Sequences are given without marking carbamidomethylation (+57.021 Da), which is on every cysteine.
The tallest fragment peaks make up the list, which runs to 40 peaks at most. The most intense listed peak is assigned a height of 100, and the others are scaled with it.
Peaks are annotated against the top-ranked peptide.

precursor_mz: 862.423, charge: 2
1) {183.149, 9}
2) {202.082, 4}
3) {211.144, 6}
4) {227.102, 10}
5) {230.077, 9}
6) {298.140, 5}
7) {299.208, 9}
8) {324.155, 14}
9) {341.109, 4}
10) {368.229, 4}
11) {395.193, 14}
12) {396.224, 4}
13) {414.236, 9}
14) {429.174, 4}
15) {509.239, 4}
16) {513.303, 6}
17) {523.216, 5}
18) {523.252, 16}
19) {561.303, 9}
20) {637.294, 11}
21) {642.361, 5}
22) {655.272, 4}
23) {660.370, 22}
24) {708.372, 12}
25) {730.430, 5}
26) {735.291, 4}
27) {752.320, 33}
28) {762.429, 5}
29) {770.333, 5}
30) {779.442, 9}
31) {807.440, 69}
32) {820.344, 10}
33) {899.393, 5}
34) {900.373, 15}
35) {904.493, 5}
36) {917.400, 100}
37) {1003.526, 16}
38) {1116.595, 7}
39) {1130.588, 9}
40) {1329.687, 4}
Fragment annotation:
- 523.216: y4
- 820.344: y7 +PEA
- 917.400: y8 +P
- 299.208: b3 +KAV
- 414.236: b4 +D
- 513.303: b5 +V
- 660.370: b6 +F
- 807.440: b7 +F
- 904.493: b8 +P
- 1130.588: b10 +PE
- 1329.687: b12 +AQ
- 899.393: y8-H2O
- 900.373: y8-NH3
- 396.224: b4-H2O
- 642.361: b6-H2O
- 779.442: a7
- 202.082: ND-CO internal
- 227.102: PE internal
- 230.077: ND internal
- 298.140: PEA internal
- 324.155: PPE internal
- 395.193: PPEA internal
- 429.174: AQND internal
- 509.239: DVFF internal
- 523.252: PPEAQ internal
- 637.294: PPEAQN internal
- 655.272: PEAQND internal
Candidates:
* KAVDVFFPPEAQNDF: 0.99
Mods: none
Formula: C81H114N18O24
Bonds covered: 9 of 14
Order not shown by the fragments: K1-V3, P9-E10, N13-F15

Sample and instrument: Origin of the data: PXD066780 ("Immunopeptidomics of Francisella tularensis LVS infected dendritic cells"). A protease was not used on the sample before the peptides were measured. Recorded on Q Exactive.